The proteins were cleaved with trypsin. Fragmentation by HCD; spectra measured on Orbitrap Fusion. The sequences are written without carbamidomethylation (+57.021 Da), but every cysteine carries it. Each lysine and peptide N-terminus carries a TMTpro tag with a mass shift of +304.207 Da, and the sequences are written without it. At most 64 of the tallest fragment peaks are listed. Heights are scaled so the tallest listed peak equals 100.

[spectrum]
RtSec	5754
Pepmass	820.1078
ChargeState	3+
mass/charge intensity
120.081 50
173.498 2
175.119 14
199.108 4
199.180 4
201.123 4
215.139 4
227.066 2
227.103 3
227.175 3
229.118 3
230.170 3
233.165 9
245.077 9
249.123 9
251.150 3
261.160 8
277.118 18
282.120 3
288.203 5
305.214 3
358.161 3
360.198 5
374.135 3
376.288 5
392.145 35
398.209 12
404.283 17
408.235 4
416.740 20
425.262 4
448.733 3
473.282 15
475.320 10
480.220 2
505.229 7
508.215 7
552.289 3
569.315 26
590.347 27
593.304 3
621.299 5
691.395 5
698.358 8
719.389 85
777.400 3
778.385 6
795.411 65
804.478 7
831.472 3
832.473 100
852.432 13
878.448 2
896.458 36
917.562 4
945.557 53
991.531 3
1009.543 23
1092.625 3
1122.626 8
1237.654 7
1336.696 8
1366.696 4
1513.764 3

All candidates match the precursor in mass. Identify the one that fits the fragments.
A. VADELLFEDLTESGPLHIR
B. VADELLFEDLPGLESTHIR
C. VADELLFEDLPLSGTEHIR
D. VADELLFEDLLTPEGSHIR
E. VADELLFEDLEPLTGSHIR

D

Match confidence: 0.99
Ion assignments: {"imm F": 120.081, "y1": 175.119, "internal TP": 199.108, "internal LL-28": 199.180, "internal DL-28": 201.123, "internal LT": 215.139, "internal DE-18": 227.066, "internal PE": 227.103, "internal LL": 227.175, "internal DL": 229.118, "internal LF-28": 233.165, "internal DE": 245.077, "internal FE-28": 249.123, "internal HI": 251.150, "internal LF": 261.160, "internal FE": 277.118, "internal GSH": 282.120, "y2": 288.203, "cleaved tag": 305.214, "internal DEL": 358.161, "internal FED-18": 374.135, "a1": 376.288, "internal FED": 392.145, "y7(2+)": 398.209, "b1": 404.283, "y3-17": 408.235, "y3": 425.262, "y8(2+)": 448.733, "b2": 475.320, "internal LFED": 505.229, "internal PEGSH": 508.215, "y5-17": 552.289, "y5": 569.315, "b3": 590.347, "internal PEGSHI": 621.299, "a4": 691.395, "y6": 698.358, "b4": 719.389, "y7-18": 777.400, "y7-17": 778.385, "y7": 795.411, "a5": 804.478, "b5": 832.473, "y8-18": 878.448, "y8": 896.458, "a6": 917.562, "b6": 945.557, "y9-18": 991.531, "y9": 1009.543, "b7": 1092.625, "y10": 1122.626, "y11": 1237.654, "b9": 1336.696, "y12": 1366.696, "y13": 1513.764}